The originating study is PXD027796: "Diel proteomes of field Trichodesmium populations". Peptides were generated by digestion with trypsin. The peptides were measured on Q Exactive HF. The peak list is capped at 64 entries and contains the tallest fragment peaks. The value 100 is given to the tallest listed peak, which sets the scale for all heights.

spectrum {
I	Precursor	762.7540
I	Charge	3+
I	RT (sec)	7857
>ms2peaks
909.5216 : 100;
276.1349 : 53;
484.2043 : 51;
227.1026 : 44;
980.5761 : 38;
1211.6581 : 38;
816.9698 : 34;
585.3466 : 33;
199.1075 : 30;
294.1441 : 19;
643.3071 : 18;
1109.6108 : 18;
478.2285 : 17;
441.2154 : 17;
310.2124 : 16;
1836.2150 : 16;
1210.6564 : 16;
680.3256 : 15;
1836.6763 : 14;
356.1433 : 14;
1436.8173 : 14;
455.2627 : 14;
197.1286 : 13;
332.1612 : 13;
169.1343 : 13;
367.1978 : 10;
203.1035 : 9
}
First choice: VAPEEQPVLLTEAPLNPKANR
Confidence: strong
PTMs: none
Precursor error: +1.0 ppm
Intensity explained: 53%
Cleavages seen: 7 of 20
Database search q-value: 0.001
Observed mass: 2285.240 Da
Stretches of unproven order: V1-Q6, P7-V8, P14-N16, P17-R21
Interpreted peaks:
| m/z | ion |
|---|---|
| 909.52 | y8 |
| 484.20 | internal-PEEQ |
| 980.58 | y9 |
| 816.97 | y15 2+ |
| 585.35 | y5 |
| 1109.61 | y10 |
| 310.21 | internal-PVL |
| 1210.66 | y11 |
| 680.33 | internal-PEEQPV |
| 356.14 | internal-PEE |
| 1436.82 | y13 |
| 455.26 | y8 2+ |